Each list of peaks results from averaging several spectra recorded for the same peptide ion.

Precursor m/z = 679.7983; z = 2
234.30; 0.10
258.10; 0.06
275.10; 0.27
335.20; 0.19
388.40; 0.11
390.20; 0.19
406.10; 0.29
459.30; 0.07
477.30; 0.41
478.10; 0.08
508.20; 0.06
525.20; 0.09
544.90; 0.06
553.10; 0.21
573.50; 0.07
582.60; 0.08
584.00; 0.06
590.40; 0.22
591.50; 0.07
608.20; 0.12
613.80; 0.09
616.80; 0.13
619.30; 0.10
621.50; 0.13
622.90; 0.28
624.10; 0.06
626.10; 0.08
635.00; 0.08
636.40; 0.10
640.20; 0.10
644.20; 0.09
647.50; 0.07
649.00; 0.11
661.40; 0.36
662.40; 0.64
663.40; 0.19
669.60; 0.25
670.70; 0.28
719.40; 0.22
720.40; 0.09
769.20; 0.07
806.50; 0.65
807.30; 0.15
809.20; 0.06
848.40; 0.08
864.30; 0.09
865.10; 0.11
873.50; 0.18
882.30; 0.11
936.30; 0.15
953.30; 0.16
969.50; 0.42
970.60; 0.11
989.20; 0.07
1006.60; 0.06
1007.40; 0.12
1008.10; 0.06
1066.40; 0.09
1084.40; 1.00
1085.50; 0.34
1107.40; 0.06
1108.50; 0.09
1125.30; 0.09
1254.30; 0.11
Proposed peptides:
* NC(cam)DYSEIAATSK	0.99
Elemental formula: C55H87N15O23S
Theoretical neutral mass: 1357.5820 Da
Share of listed intensity explained: 64%
Backbone bonds with an ion: 10 of 11
Protein match: DNA-directed RNA polymerase II subunit RPB9 (rpb9, O74635)
Organism: Schizosaccharomyces pombe
Residues the ladder does not order: S11-K12
Fragment matches:
234.30; 0.10 [y2]
258.10; 0.06 [b2-17]
275.10; 0.27 [b2]
335.20; 0.19 [y3]
388.40; 0.11 [unassigned]
390.20; 0.19 [b3]
406.10; 0.29 [y4]
459.30; 0.07 [y5-18]
477.30; 0.41 [y5]
478.10; 0.08 [y5 isotope]
508.20; 0.06 [unassigned]
525.20; 0.09 [a4]
544.90; 0.06 [unassigned]
553.10; 0.21 [b4]
573.50; 0.07 [y6-17]
582.60; 0.08 [unassigned]
584.00; 0.06 [unassigned]
590.40; 0.22 [y6]
591.50; 0.07 [y6 isotope]
608.20; 0.12 [unassigned]
613.80; 0.09 [unassigned]
616.80; 0.13 [unassigned]
619.30; 0.10 [unassigned]
621.50; 0.13 [unassigned]
622.90; 0.28 [y11^2]
624.10; 0.06 [unassigned]
626.10; 0.08 [unassigned]
635.00; 0.08 [unassigned]
636.40; 0.10 [unassigned]
640.20; 0.10 [b5]
644.20; 0.09 [unassigned]
647.50; 0.07 [unassigned]
649.00; 0.11 [unassigned]
661.40; 0.36 [unassigned]
662.40; 0.64 [unassigned]
663.40; 0.19 [unassigned]
669.60; 0.25 [unassigned]
670.70; 0.28 [precursor-18^2]
719.40; 0.22 [y7]
720.40; 0.09 [y7 isotope]
769.20; 0.07 [b6]
806.50; 0.65 [y8]
807.30; 0.15 [unassigned]
809.20; 0.06 [unassigned]
848.40; 0.08 [unassigned]
864.30; 0.09 [b7-18]
865.10; 0.11 [unassigned]
873.50; 0.18 [unassigned]
882.30; 0.11 [b7]
936.30; 0.15 [b8-17]
953.30; 0.16 [b8]
969.50; 0.42 [y9]
970.60; 0.11 [y9 isotope]
989.20; 0.07 [unassigned]
1006.60; 0.06 [b9-18]
1007.40; 0.12 [b9-17]
1008.10; 0.06 [unassigned]
1066.40; 0.09 [unassigned]
1084.40; 1.00 [y10]
1085.50; 0.34 [y10 isotope]
1107.40; 0.06 [b10-18]
1108.50; 0.09 [b10-17]
1125.30; 0.09 [b10]
1254.30; 0.11 [unassigned]

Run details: Origin (species): Schizosaccharomyces pombe. Ion dissociation was performed by CID. Low-resolution MS/MS; allow 0.5 m/z on fragment masses.